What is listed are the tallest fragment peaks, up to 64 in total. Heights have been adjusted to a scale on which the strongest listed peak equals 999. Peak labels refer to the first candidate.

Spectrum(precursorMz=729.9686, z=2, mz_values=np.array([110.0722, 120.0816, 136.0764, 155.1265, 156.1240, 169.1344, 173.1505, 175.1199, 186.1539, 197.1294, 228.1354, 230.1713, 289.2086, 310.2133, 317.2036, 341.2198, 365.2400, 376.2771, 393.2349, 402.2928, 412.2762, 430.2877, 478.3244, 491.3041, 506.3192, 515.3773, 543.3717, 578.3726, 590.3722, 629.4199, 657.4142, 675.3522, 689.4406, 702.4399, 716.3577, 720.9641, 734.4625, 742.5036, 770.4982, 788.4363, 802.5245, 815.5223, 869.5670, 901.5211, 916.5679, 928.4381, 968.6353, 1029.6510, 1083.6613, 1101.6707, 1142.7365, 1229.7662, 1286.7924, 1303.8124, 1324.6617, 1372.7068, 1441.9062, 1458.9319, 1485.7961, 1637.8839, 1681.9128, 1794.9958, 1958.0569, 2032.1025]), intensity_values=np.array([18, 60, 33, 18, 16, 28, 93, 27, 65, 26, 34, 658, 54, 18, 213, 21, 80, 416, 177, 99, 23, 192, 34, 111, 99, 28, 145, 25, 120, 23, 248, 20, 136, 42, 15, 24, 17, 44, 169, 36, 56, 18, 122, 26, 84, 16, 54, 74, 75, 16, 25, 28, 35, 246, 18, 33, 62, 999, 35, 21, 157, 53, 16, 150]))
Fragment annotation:
y1 +K[TMT6plex] 376.2771
y2 +D 491.3041
y3 +V 590.3722
y4 +V 689.4406
y5 +I 802.5245
y6 +N 916.5679
y7 +L 1029.6510
y8 +I 1142.7365
b1 +[TMT6plex]-S 317.2036
b2 +I 430.2877
b3 +L 543.3717
b4 +N 657.4142
b5 +I 770.4982
b6 +V 869.5670
b7 +V 968.6353
b8 +D 1083.6613
y7-H2O^2 506.3192
b2-H2O 412.2762
a1 289.2086
a2 402.2928
a3 515.3773
a4 629.4199
a5 742.5036
precursor-H2O^2 720.9641
precursor 1458.9319
internal LN 228.1354
internal ILN 341.2198
intact tag 230.1713
Ranked matches:
#1 [TMT6plex]-SILNIVVDK[TMT6plex] (high)
Chemical formula: C61[13C]8H121N13[15N]2O18; Precursor error: +0.2 ppm; Bonds covered: 8 of 8; Neutral mass: 1457.923 Da

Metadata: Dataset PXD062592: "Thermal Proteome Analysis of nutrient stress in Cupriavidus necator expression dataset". Species of origin: Cupriavidus necator H16. Recorded for this sample: strain: H16; material: cells. Digestion of the proteins employed trypsin. For these measurements the instrument was Q Exactive. The peak lists were processed by MaxQuant, which moves fragments of known charge to their 1+ m/z.